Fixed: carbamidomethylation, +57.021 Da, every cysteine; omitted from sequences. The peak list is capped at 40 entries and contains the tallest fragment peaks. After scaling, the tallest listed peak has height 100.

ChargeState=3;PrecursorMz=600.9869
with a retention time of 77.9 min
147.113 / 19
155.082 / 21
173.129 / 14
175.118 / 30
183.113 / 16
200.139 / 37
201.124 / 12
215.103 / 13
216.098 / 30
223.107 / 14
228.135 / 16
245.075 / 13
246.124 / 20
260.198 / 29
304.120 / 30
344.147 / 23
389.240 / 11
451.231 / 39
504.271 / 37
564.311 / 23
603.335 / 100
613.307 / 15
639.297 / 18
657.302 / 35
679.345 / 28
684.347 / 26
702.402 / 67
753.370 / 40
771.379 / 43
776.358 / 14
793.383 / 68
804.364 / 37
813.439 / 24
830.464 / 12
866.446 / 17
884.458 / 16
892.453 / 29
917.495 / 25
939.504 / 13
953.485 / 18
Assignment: NLTHFASLSQVVDELK (prob. 99%)
Mods: none
Chemical formula: C80H129N21O26
Intensity explained: 62%
Cleavages seen: 12 of 15
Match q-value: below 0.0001
Protein: EPM2A interacting protein 1 (EPM2AIP1, A0AAA9T2N9)
Location: 431-446
Protein's organism: Bos taurus
Measured neutral mass: 1799.939 Da
Residues the ladder does not order: N1-L2, T3-F5
Peak identities: y1 147.113, y2 260.198, y3 389.240, y4 504.271, y5 603.335, y6 702.402, y7 830.464, y8 917.495, b2 228.135, b5 613.307, b6 684.347, b7 771.379, b8 884.458, y7-NH3 813.439, b7-H2O 753.370, b8-H2O 866.446, b9-H2O 953.485, a2 200.139, internal SL-CO 173.129, internal SL-H2O 183.113, internal SL 201.124, internal VD 215.103, internal SQ 216.098, internal DE 245.075, internal VDE 344.147

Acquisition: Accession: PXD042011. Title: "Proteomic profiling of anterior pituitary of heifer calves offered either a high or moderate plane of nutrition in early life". In terms of species, the sample is from Bos taurus. Sample details: material: anterior pituitary; treatment: high plane of nutrition; time: 21 weeks of age. Proteolysis: trypsin. MS2 spectra: HCD, acquired on Q Exactive HF.